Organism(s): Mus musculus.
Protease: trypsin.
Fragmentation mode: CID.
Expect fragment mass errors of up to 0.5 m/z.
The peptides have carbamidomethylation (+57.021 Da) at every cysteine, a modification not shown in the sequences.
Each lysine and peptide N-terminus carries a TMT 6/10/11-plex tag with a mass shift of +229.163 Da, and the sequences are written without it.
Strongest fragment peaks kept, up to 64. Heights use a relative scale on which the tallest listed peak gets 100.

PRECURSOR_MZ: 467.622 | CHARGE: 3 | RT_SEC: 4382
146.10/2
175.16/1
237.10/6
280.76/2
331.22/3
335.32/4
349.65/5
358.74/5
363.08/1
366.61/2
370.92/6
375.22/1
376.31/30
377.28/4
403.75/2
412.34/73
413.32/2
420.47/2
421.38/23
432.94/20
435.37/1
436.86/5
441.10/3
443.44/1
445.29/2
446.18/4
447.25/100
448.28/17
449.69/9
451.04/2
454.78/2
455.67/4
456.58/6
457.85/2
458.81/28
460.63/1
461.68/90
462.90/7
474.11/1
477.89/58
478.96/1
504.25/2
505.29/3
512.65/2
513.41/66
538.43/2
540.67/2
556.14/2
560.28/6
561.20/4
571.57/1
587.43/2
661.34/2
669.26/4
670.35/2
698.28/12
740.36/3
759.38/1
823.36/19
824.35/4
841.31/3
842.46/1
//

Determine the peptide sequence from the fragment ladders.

For the precursor at m/z 467.622 in charge state 3+, the neutral mass is 1399.844 Da.

y ions, from the C-terminus, starting at water plus a proton (19.018):
y1 376.31: +357.29 = K(+229.16)
y2 447.25: +70.94 = A
y3 560.28: +113.03 = L/I
Last y ion to whole peptide (MH+): 840.57 = unidentified residues

Reading the b ions from the N-terminus, with a proton (1.007) as the start:
b ion 556.14: +555.13 = a gap consistent with Y + Y, after taking off the terminal +229.16
b ion 669.26: +113.12 = L/I
b ion 740.36: +71.10 = A
b ion 841.31: +100.95 = T
From the last b ion up to MH+ less water: 541.53 = unidentified residues

Sequence with mass gaps: [555.13]LATLAK. L stands for leucine or isoleucine, which have the same mass.

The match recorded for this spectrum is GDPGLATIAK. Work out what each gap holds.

[+229.1629]-GDPG weighs 555.286, for the gap of 555.13.
Peptide mass: 1399.844 Da (calculated).

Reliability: confident
Matched peaks: 280.76 [y3 2+], 331.22 [y4 2+], 335.32 [b5 2+], 376.31 [y1], 377.28 [y1 iso1], 412.34 [b7-H2O 2+], 421.38 [b7 2+], 447.25 [y2], 448.28 [y2 iso1], 461.68 [parent-H2O 3+], 477.89 [b8 2+], 513.41 [b9 2+], 556.14 [b4], 560.28 [y3], 669.26 [b5], 670.35 [b5 iso1], 740.36 [b6], 823.36 [b7-H2O], 824.35 [b7-H2O iso1], 841.31 [b7], 842.46 [b7 iso1]